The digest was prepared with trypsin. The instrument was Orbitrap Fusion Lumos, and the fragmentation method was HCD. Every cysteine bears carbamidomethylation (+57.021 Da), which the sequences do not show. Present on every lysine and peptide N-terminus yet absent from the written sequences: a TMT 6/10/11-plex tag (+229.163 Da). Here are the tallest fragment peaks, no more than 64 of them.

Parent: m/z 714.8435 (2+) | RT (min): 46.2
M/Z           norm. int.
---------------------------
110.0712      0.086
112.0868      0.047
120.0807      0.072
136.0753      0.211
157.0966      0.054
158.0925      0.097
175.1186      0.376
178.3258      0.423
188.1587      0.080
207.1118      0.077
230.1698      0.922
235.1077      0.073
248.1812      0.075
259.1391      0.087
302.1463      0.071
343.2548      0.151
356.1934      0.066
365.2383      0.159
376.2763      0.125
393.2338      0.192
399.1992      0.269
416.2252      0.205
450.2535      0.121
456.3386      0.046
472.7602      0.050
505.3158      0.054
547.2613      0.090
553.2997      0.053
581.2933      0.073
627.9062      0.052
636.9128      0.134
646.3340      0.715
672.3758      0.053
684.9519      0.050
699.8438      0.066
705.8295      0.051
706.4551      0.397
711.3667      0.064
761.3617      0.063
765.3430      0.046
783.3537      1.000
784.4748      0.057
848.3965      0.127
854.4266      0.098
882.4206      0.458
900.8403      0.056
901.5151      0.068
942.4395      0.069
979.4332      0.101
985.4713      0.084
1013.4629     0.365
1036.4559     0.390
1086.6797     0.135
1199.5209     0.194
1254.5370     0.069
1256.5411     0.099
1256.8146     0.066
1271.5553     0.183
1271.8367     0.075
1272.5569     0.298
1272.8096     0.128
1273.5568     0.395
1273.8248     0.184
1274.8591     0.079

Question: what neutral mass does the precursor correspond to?
A neutral mass of 1427.672 Da follows from (m/z − 1.00728) × 2.

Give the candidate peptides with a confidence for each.
YGMSDVMPSGR - 0.99

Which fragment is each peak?
* 783.3537 = b5
* 230.1698 = whole tag
* 646.3340 = y6
* 882.4206 = b6
* 1036.4559 = y10
* 175.1186 = y1
* 1013.4629 = b7
* 399.1992 = y4-17
* 136.0753 = Y immonium
* 416.2252 = y4
* 393.2338 = b1
* 365.2383 = a1
* 848.3965 = y8
* 450.2535 = b2
* 979.4332 = y9
* 854.4266 = a6
* 158.0925 = y1-17
* 547.2613 = y5
* 985.4713 = a7
* 581.2933 = b3
* 302.1463 = y3-17
* 761.3617 = y7
* 553.2997 = a3
* 112.0868 = R-17 immonium
* 765.3430 = b5-18